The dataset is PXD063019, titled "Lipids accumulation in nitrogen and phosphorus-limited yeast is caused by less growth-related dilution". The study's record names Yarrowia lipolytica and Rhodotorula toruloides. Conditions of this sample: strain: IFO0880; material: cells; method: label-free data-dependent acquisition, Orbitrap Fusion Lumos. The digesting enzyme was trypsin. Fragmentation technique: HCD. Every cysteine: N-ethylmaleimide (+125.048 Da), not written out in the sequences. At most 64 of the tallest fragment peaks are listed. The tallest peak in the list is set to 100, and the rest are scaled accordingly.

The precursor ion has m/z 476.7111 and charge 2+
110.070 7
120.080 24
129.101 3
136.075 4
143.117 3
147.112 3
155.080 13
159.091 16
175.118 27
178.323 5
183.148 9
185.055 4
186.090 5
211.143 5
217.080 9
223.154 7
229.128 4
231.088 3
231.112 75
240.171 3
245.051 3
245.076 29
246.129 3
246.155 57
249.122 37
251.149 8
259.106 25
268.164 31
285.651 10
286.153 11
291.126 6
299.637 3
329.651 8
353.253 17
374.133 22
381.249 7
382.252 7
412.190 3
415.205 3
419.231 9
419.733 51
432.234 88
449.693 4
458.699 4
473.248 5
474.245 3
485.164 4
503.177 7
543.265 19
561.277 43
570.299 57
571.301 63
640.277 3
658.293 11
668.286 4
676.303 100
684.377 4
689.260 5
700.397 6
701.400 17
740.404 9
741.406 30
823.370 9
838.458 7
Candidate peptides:
1. EFDEWAR (prob. 99%)
Modified residues: none
Elemental formula: C43H57N11O14
Precursor error: -1.0 ppm
Explained intensity: 51%
Cleavages seen: 6 of 6
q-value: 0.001
Species: Rhodotorula toruloides
Neutral mass: 951.408 Da
Interpreted peaks: 120.080 Imm-F; 159.091 Imm-W; 175.118 y1; 217.080 internal DE-CO; 229.128 y2-NH3; 245.076 internal DE; 246.155 y2; 249.122 a2; 259.106 b2-H2O; 329.651 y5-H2O²⁺; 374.133 b3-H2O; 412.190 y6²⁺; 415.205 y3-NH3; 432.234 y3; 503.177 b4-H2O; 543.265 y4-H2O; 561.277 y4; 658.293 y5-H2O; 676.303 y5; 689.260 b5-H2O; 823.370 y6
Probable second peptide in the scan: LPGLPPNSR [z=2] - 211.143 b2; 268.164 b3; 381.249 b4; 473.248 y4; 570.299 y5; 740.404 y7